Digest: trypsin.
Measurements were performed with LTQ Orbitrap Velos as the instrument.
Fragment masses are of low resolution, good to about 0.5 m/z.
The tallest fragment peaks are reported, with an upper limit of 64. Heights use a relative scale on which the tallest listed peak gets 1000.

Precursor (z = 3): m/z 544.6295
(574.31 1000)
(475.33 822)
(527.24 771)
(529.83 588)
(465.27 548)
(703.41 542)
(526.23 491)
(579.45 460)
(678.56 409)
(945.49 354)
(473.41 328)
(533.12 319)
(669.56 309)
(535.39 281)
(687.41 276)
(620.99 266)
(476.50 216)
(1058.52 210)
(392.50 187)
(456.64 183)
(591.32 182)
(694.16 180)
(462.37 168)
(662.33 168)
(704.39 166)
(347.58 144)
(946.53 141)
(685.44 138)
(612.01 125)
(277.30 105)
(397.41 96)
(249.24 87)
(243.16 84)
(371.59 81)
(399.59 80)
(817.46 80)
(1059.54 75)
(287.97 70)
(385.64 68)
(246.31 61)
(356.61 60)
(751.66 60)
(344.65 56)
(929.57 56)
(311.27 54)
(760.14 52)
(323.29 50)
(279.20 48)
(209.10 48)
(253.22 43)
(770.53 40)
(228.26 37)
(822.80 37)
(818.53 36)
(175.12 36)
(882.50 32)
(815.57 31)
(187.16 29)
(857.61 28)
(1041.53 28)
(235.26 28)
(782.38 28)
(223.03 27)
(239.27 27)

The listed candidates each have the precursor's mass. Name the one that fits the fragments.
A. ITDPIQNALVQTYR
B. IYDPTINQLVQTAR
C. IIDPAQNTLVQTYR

Which one? B, IYDPTINQLVQTAR. b and y ions matched in the spectrum: 3 for A, 20 for B and 3 for C.

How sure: almost certain, 99%
Labelled peaks: {"y1+": 175.12, "y2-H2O+": 228.26, "y2+": 246.31, "a2+": 249.24, "b2+": 277.30, "y8++": 465.27, "b8++": 473.41, "y4+": 475.33, "y4+ isotope": 476.50, "b9++": 529.83, "y5+": 574.31, "b10++": 579.45, "y11-H2O++": 612.01, "y11++": 620.99, "y12++": 678.56, "y6+": 687.41, "b12++": 694.16, "b6+": 703.41, "b6+ isotope": 704.39, "y13++": 760.14, "y7+": 815.57, "b7+": 817.46, "b7+ isotope": 818.53, "y8+": 929.57, "b8+": 945.49, "b8+ isotope": 946.53, "b9-NH3+": 1041.53, "b9+": 1058.52, "b9+ isotope": 1059.54}